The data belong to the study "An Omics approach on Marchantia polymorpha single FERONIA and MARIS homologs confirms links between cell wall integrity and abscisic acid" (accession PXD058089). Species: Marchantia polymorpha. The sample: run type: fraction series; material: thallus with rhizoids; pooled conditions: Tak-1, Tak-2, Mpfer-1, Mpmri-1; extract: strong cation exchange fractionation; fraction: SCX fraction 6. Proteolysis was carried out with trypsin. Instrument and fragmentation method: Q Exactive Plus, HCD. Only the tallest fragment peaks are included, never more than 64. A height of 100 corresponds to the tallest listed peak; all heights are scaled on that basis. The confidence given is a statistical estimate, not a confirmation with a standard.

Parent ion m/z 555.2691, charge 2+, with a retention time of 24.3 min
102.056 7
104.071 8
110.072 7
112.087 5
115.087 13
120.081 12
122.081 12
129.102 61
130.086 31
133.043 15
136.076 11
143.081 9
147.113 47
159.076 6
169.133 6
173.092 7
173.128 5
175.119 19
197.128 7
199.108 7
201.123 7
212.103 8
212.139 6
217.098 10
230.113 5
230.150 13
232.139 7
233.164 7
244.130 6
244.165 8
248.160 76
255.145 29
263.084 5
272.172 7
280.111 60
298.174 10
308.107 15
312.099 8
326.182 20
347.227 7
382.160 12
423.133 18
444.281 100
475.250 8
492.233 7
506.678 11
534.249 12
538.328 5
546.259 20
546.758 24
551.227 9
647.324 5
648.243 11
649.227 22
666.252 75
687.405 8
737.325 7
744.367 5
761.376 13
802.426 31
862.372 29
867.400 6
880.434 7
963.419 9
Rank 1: C(cam)FDKDPVTK 0.99
Theoretical neutral mass: 1108.5223 Da | Precursor error: +1.2 ppm | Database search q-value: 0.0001 | Stretches of unproven order: none
Marked peaks: 120.081 is Imm-F, 129.102 is y1-H2O, 130.086 is y1-NH3, 133.043 is a1, 147.113 is y1, 169.133 is internal-PV-CO, 173.128 is internal-VT-CO, 197.128 is internal-PV, 201.123 is internal-VT, 230.150 is y2-H2O, 244.130 is internal-DK, 248.160 is y2, 280.111 is a2, 298.174 is internal-PVT, 308.107 is b2, 347.227 is y3, 382.160 is b6(2+), 423.133 is b3, 444.281 is y4, 475.250 is y8(2+), 546.259 is prec-H2O(2+), 546.758 is prec-NH3(2+), 551.227 is b4, 648.243 is b5-H2O, 649.227 is b5-NH3, 666.252 is b5, 687.405 is y6, 802.426 is y7, 862.372 is b7, 963.419 is b8